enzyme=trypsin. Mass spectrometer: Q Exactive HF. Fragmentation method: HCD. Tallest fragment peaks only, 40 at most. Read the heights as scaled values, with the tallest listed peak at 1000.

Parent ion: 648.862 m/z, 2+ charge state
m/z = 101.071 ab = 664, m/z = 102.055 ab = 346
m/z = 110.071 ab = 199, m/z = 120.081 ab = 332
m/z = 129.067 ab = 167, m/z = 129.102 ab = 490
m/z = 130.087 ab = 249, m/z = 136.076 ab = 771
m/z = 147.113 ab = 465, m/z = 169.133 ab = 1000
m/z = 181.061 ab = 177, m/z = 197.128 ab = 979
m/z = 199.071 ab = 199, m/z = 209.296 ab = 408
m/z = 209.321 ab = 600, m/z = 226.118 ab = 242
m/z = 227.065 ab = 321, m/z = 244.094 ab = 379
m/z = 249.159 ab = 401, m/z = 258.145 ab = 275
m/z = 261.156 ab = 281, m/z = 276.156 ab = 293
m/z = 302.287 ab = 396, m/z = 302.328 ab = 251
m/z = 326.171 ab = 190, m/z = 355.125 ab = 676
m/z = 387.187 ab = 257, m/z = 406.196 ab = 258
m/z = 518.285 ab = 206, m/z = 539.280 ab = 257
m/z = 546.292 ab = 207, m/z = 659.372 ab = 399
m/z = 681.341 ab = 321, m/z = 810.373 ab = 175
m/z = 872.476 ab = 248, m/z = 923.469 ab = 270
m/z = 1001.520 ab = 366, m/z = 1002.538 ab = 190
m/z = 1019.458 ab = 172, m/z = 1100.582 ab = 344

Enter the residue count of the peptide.
12 amino acid residues.

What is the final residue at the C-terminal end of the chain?
It is lysine (K).

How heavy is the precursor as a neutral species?
It comes to 1295.709 Da, via (m/z − 1.00728) × 2.

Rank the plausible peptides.
VPVENVLGEVNK
Conf.: 0.99

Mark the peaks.
169.133 (a2), 197.128 (b2), 129.102 (y1-H2O), 147.113 (y1), 659.372 (y6), 1001.520 (y9), 102.055 (immonium E), 1100.582 (y10), 261.156 (y2), 539.280 (b5), 130.087 (y1-NH3), 872.476 (y8), 546.292 (y5), 326.171 (PVE internal)

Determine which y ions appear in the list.
y1, y2, y5, y6, y8, y9 and y10.